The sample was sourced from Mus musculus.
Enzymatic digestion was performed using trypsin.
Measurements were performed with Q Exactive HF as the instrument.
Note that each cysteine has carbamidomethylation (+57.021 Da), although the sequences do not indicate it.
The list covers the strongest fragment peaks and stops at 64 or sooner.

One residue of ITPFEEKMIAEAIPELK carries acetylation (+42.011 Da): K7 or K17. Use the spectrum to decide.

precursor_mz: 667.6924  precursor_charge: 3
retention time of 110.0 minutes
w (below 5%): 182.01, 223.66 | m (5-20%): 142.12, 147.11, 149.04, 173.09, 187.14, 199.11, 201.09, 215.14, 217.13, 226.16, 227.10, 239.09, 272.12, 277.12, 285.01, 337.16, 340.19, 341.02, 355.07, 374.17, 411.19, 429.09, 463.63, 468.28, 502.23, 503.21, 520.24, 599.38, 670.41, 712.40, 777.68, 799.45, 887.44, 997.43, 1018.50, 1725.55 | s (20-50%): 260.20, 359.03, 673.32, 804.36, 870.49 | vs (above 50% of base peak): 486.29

Result: site K7, ITPFEEK[+42.0106]MIAEAIPELK. The evidence from y2 at 260.20, y4 at 486.29 and y8 at 870.49 fits K7 and not K17.

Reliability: almost certain
Labelled peaks: 147.11 -> y1 | 173.09 -> internal AE-CO | 187.14 -> a2 | 199.11 -> internal TP | 201.09 -> internal AE | 215.14 -> b2 | 227.10 -> internal PE | 260.20 -> y2 | 272.12 -> internal AEA | 277.12 -> internal FE | 340.19 -> internal IPE | 374.17 -> internal PFE | 468.28 -> y4-H2O | 486.29 -> y4 | 503.21 -> internal PFEE | 599.38 -> y5 | 670.41 -> y6 | 673.32 -> internal PFEEK[+42.0106] | 799.45 -> y7 | 804.36 -> internal PFEEK[+42.0106]M | 870.49 -> y8 | 887.44 -> b7